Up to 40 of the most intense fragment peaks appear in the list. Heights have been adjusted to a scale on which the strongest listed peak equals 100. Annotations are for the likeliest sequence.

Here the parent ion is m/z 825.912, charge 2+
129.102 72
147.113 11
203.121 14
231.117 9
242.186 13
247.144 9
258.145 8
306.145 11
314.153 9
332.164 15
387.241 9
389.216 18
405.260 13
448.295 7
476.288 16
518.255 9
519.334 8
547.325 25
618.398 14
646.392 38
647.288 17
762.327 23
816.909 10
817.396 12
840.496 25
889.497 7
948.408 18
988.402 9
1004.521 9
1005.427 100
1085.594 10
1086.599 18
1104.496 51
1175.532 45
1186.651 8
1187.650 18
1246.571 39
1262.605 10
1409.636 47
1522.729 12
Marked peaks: {"147.113": "y1+ +K", "389.216": "y3+ +NQ", "518.255": "y4+ +E", "762.327": "y6+ +DE", "948.408": "y7+ +W", "1005.427": "y8+ +G", "1104.496": "y9+ +V", "1175.532": "y10+ +A", "1246.571": "y11+ +A", "1409.636": "y12+ +Y", "1522.729": "y13+ +L", "242.186": "b2+ +KL", "476.288": "b4+ +YA", "547.325": "b5+ +A", "646.392": "b6+ +V", "889.497": "b8+ +GW", "1004.521": "b9+ +D", "1262.605": "b11+ +EE", "129.102": "y1-H2O+", "258.145": "y2-NH3+", "988.402": "y8-NH3+", "387.241": "b3-H2O+", "448.295": "a4+", "618.398": "a6+", "816.909": "precursor-H2O++", "817.396": "precursor-NH3++", "306.145": "internal-YAA"}
Peptide matches:
- KLYAAVGWDEENQK [0.99]
Elemental formula: C74H111N19O24 | Bonds covered: 12 of 13 | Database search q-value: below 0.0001 | Protein match: Cytochrome c class I (Celly_1856, F0RCI2) | Protein's organism: Cellulophaga lytica | Stretches of unproven order: N12-Q13
Probable co-eluting peptide: MVTMTGSTPVGQQIAK [z=2] - b2+ 231.117, b3+ 332.164, y8+ 840.496, y11+ 1085.594, y12+ 1186.651

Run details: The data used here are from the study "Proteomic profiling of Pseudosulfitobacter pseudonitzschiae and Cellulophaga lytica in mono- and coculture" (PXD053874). The study's record names Cellulophaga lytica and Pseudosulfitobacter pseudonitzschiae. The sample: material: cells from agar colonies; medium: RMAR agar (1.2% agar). Peptides were generated by digestion with trypsin. Fragmentation: HCD; instrument: Orbitrap Exploris 480.